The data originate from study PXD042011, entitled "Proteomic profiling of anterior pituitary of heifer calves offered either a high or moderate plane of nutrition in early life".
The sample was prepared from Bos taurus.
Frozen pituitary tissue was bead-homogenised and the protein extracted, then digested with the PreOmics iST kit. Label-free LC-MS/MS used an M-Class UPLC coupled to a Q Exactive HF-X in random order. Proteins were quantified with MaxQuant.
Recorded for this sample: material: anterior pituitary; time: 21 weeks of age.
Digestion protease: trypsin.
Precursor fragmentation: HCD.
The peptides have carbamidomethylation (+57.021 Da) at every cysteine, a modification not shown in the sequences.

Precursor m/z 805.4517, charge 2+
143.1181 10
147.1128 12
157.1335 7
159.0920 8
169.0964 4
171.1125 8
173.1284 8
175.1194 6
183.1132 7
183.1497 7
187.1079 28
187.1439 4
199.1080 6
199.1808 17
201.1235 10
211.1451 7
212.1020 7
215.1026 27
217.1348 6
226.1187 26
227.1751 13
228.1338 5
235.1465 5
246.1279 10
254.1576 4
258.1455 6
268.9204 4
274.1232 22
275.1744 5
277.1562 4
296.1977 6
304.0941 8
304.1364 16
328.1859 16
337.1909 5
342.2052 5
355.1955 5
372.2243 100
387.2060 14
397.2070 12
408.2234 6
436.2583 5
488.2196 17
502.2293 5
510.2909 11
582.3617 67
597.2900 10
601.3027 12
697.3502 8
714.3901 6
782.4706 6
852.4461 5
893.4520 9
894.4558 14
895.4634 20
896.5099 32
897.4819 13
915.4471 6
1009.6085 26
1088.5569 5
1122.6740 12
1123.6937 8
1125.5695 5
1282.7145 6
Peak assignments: y1 +K (147.11); y2 +Q (275.17); y3 +P (372.22); y5 +PL (582.36); y7 +SI (782.47); y8 +N (896.51); y9 +I (1009.61); y10 +L (1122.67); y11 +C (1282.71); b2 +DV (215.10); b3 +L (328.19); b4 +C (488.22); b5 +L (601.30); b6 +I (714.39); b8 +NS (915.45); y2-NH3 (258.15); y3-NH3 (355.20); a2 (187.11); SI-CO internal (173.13); SI-H2O internal (183.11); IP-CO internal (183.15); LI-CO internal (199.18); SI internal (201.12); IP internal (211.15); PQ internal (226.12); LI internal (227.18); IN internal (228.13); LC-CO internal (246.13); LC internal (274.12); LCL internal (387.21); PLPQ internal (436.26)
Proposed peptide: DVLCLINSIPLPQK
Match confidence: 99%
Matched intensity: 68%
Bond coverage: 11 of 13
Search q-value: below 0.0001
Order taken from the database: D1-V2, P10-L11